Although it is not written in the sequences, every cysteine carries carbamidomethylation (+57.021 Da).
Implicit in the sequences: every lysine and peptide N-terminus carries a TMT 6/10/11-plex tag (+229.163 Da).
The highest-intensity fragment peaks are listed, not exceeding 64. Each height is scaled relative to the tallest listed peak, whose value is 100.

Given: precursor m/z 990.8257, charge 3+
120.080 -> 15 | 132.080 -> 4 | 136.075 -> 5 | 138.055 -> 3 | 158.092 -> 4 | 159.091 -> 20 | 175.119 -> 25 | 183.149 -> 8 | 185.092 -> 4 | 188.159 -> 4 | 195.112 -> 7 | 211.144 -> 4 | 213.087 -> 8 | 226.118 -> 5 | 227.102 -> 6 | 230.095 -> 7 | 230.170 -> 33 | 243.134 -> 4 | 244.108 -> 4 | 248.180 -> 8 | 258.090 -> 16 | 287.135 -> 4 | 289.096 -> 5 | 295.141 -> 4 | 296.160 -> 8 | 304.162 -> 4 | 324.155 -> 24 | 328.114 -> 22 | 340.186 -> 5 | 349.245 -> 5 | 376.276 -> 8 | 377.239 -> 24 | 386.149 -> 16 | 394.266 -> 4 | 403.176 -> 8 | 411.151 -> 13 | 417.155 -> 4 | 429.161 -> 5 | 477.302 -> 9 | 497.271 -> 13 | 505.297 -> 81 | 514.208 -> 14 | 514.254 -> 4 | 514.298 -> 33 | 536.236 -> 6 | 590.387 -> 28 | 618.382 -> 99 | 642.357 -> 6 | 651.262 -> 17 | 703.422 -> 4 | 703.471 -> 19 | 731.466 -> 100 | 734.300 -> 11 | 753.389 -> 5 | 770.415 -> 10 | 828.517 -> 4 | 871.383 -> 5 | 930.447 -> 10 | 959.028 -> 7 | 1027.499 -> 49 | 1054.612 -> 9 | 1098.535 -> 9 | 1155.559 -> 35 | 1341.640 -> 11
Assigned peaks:
120.08	imm(F)
158.09	y1-NH3
159.09	imm(W)
175.12	y1
183.15	internal LP-CO
185.09	internal PD-CO
195.11	internal PP
211.14	internal LP
213.09	internal PD
226.12	internal QP
227.10	internal PE
230.10	internal PC-CO
230.17	whole tag
243.13	internal LE
244.11	internal WG
258.09	internal PC
287.14	y2-NH3
289.10	internal CQ
304.16	y2
324.16	internal PPE
328.11	internal PDD
340.19	internal PLE
349.25	a1
377.24	b1
386.15	internal PCQ
417.16	internal CQQ
429.16	internal PDDT
477.30	a2
497.27	y4-NH3
505.30	b2
514.21	internal PCQQ
514.25	y8²⁺
514.30	y4
536.24	internal PPEPD
590.39	a3
618.38	b3
642.36	y5
651.26	internal PPEPDD
703.47	a4
731.47	b4
753.39	y6-NH3
770.42	y6
828.52	b5
930.45	y7
1027.50	y8
1054.61	b7
1098.54	y9
1155.56	y10
1341.64	y11
Possible identities:
1. FQLLPPEPDDTFWGAPCQQPLER: 99%
Matched intensity: 90%
Backbone bonds with an ion: 16 of 22
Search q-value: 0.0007
Protein: Transmembrane protein 198 (Tmem198, A6JW38)
Species: Rattus norvegicus
Measured neutral mass: 2969.455 Da

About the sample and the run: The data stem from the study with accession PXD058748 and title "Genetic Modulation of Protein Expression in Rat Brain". The biological source of the sample is Rattus norvegicus. Sample conditions: material: whole brain. Peptides were produced with trypsin as the protease. For these measurements the instrument was Orbitrap Fusion and fragmentation was done by HCD.